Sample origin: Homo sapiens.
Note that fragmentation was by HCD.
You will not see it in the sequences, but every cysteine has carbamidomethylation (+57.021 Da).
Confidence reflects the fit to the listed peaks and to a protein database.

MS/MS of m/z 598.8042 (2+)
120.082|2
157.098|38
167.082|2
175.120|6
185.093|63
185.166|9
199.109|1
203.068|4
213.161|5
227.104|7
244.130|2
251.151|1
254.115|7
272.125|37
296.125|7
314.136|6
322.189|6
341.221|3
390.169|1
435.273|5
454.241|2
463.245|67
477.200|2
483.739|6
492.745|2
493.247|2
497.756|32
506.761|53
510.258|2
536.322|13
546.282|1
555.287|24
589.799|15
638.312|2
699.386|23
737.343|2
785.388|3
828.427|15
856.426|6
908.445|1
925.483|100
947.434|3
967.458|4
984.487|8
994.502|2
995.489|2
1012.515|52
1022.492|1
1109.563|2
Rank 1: SPSPEYTLFR (confidence 99%)
Elemental formula: C55H81N13O17 | Calculated monoisotopic mass: 1195.5873 Da | Precursor error: +5.4 ppm | Share of listed intensity explained: 90% | Backbone bonds with an ion: 9 of 9 | Species: Homo sapiens | Observed mass: 1195.594 Da
Peak annotations: 120.082: imm F, 157.098: a2, 167.082: b2-H2O, 175.120: y1, 185.093: b2, 199.109: int(PE-CO), 227.104: int(PE), 244.130: a3, 254.115: b3-H2O, 272.125: b3, 296.125: int(SPE-H2O), 314.136: int(SPE), 322.189: y2, 390.169: int(PEY), 435.273: y3, 454.241: y7-H2O^2, 463.245: y7^2, 477.200: int(SPEY), 497.756: y8-H2O^2, 506.761: y8^2, 536.322: y4, 546.282: y9-H2O^2, 555.287: y9^2, 589.799: p-H2O^2, 699.386: y5, 828.427: y6, 925.483: y7, 994.502: y8-H2O, 995.489: y8-NH3, 1012.515: y8, 1022.492: b9, 1109.563: y9